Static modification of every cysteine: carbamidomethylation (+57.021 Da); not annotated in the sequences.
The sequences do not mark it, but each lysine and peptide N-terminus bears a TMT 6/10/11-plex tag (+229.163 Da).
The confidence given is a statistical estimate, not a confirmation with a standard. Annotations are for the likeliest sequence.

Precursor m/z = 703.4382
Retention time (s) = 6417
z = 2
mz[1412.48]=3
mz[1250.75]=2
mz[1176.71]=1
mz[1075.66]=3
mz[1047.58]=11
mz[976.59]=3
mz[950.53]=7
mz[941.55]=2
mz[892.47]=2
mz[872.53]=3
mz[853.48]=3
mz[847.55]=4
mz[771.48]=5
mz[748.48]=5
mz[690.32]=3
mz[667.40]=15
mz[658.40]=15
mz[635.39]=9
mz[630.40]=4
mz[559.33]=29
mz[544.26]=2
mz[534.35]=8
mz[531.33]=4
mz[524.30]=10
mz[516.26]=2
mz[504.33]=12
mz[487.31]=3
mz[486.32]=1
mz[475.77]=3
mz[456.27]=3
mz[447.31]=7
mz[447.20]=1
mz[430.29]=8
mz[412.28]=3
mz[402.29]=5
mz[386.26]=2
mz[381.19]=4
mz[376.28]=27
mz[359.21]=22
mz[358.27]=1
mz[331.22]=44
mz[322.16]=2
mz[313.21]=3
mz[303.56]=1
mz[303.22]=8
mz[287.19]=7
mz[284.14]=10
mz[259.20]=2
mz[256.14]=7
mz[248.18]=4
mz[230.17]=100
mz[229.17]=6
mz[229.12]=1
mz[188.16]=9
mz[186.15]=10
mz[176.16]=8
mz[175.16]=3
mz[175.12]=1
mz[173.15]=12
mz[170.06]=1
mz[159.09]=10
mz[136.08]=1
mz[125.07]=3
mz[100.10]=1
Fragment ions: y1+ = 376.28 | y2+ = 447.31 | y3+ = 534.35 | y4+ = 635.39 | y5+ = 748.48 | y6+ = 847.55 | y7+ = 976.59 | y8+ = 1075.66 | b1+ = 331.22 | b2+ = 430.29 | b3+ = 559.33 | b4+ = 658.40 | b5+ = 771.48 | b6+ = 872.53 | y1-H2O+ = 358.27 | b2-H2O+ = 412.28 | b7-H2O+ = 941.55 | a1+ = 303.22 | a2+ = 402.29 | a3+ = 531.33 | a4+ = 630.40 | intact tag = 230.17
Proposed sequence: TVEVLTSAK
ID confidence: 99%
Runners-up: none close
Mods: only the fixed ones
Elemental formula: C57[13C]8H114N12[15N]2O19
Cleavages seen: 8 of 8
Species: Emiliania huxleyi

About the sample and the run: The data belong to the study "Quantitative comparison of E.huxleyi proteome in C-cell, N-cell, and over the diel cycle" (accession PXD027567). Source species: Emiliania huxleyi. The enzyme used for digestion was trypsin. Fragmentation was carried out by HCD, with Q Exactive HF as the instrument.